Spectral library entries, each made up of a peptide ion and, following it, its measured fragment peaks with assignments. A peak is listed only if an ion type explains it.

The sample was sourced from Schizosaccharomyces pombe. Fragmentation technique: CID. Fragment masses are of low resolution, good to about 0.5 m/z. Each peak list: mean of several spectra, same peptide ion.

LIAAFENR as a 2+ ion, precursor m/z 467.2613
	199.20 : 0.14 = a2
	227.20 : 0.16 = b2
	289.20 : 0.04 = y2
	298.20 : 0.05 = b3
	418.20 : 0.09 = y3
	516.40 : 0.04 = b5
	565.30 : 0.21 = y4
	566.30 : 0.03 = y4 iso1
	636.30 : 0.18 = y5
	637.40 : 0.02 = y5 iso1
	645.40 : 0.02 = b6
	707.30 : 1.00 = y6
	708.30 : 0.12 = y6 iso1
Assignment confidence: 99%

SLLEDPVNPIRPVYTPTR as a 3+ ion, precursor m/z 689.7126
	495.50 : 0.09 = y8²⁺
	558.20 : 0.13 = b5
	600.60 : 0.24 = y10²⁺
	623.30 : 0.67 = y16³⁺
	657.60 : 0.08 = y11²⁺ or b12-H2O²⁺
	755.60 : 1.00 = y13²⁺
	813.00 : 0.94 = y14²⁺
	833.40 : 0.17 = y7
	834.40 : 0.05 = y7 iso1
	868.60 : 0.14 = b8 or y15-H2O²⁺
	877.70 : 0.92 = y15²⁺
	934.20 : 0.79 = y16²⁺
Assignment confidence: 99%

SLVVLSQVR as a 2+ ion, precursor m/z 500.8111
	173.10 : 0.14 = a2
	175.20 : 0.17 = y1
	201.10 : 0.23 = b2
	274.20 : 0.57 = y2
	300.20 : 0.31 = b3
	381.20 : 0.14 = b4-H2O
	399.20 : 0.32 = b4
	400.80 : 0.21 = y7²⁺
	402.30 : 0.36 = y3
	472.30 : 0.06 = y4-NH3
	489.30 : 1.00 = y4
	490.40 : 0.12 = y4 iso1
	494.40 : 0.06 = b5-H2O
	512.30 : 0.27 = b5
	584.30 : 0.05 = y5-H2O
	599.30 : 0.25 = b6
	602.40 : 0.86 = y5
	603.50 : 0.06 = y5 iso1
	684.40 : 0.05 = y6-NH3
	701.40 : 0.99 = y6
	702.50 : 0.08 = y6 iso1
	727.40 : 0.52 = b7
	728.30 : 0.05 = b7 iso1
	800.50 : 0.61 = y7
	801.60 : 0.05 = y7 iso1
	808.50 : 0.06 = b8-H2O
	826.50 : 0.39 = b8
	827.50 : 0.05 = b8 iso1
Assignment confidence: 99%